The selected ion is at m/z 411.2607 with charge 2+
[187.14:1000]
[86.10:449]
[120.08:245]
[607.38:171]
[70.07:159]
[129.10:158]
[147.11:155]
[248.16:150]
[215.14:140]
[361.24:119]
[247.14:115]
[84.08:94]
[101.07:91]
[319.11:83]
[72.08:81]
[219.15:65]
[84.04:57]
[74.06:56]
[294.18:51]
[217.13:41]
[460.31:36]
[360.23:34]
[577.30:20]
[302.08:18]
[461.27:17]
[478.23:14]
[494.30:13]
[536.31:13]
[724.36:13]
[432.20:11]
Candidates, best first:
1. TIFVLTK | confident, 99%
Molecular formula: C40H68N8O10 | Mass error: +1.2 ppm | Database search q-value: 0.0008
Assigned peaks: 72.08 = Imm-V, 74.06 = a1, 84.08 = Imm-K-17, 86.10 = Imm-L/I, 120.08 = Imm-F, 129.10 = y1-18, 147.11 = y1, 187.14 = a2, 215.14 = b2, 219.15 = internal FV-28, 247.14 = internal FV, 248.16 = y2, 360.23 = internal IFV, 361.24 = y3, 460.31 = y4, 607.38 = y5

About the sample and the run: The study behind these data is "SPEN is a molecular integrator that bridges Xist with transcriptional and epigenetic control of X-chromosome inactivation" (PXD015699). The sample originates from Mus musculus. Experimental condition: material: nuclear extract; extract: GFP-trap immunoprecipitate. Proteolysis was carried out with trypsin. Spectra from Q Exactive HF-X, fragmentation method HCD.